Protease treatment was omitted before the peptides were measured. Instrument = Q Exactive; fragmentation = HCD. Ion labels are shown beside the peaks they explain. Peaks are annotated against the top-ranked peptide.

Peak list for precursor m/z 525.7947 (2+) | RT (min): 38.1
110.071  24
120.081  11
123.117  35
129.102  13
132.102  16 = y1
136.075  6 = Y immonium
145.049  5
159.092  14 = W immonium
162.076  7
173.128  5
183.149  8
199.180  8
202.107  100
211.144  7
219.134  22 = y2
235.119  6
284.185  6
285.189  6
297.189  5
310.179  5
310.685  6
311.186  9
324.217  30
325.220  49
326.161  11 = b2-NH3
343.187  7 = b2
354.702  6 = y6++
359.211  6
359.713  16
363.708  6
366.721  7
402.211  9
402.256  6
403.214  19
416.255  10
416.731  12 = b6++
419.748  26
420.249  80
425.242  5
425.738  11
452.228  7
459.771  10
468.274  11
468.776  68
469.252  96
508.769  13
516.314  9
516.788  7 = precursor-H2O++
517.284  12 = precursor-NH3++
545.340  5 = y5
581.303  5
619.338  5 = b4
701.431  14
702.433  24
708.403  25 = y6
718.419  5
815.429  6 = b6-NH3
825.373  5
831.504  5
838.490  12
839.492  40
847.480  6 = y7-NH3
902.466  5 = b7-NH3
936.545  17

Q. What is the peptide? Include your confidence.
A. WRYIGRSL
Certainty: confident

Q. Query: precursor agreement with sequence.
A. Theoretical m/z 525.7958; mass error -2.1 ppm.

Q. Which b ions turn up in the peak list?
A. b2, b4 and b6.